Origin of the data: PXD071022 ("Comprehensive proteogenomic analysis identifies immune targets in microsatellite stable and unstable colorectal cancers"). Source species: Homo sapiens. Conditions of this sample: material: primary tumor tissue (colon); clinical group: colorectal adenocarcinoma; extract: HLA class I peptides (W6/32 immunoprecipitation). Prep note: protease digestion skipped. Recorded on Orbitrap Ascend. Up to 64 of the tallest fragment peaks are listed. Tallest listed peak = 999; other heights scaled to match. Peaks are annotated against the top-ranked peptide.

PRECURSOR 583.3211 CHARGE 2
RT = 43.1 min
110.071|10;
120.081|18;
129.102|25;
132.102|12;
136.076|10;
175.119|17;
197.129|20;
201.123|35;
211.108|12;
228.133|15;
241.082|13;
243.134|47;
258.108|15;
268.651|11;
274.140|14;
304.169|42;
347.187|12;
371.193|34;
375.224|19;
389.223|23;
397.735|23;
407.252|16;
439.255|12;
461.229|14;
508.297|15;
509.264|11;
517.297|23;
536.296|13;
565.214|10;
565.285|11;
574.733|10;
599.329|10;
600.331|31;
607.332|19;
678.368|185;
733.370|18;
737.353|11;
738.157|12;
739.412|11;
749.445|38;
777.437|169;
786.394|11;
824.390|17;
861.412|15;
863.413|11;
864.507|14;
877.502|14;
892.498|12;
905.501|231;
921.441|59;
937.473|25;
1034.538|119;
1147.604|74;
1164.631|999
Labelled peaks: 132.10 = y1 | 407.25 = b3 | 536.30 = b4 | 607.33 = b5 | 304.17 = b5^2 | 678.37 = b6 | 777.44 = b7 | 389.22 = b7^2 | 905.50 = b8 | 1034.54 = b9 | 243.13 = y2-H2O | 371.19 = y3-H2O | 509.26 = b9-NH3^2 | 508.30 = a4 | 749.45 = a7 | 877.50 = a8 | 110.07 = imm H
Leading candidate: RIHEAAVQEL (almost certain)
Modified residues: none; Monoisotopic mass: 1164.6251 Da; Precursor error: +2.2 ppm; Intensity explained: 37%; Cleavages seen: 7 of 9; Source protein: Myosin-14 (MYH14, Q7Z406); Residues: 1205-1214; Measured neutral mass: 1164.628 Da; Residues the ladder does not order: R1-H3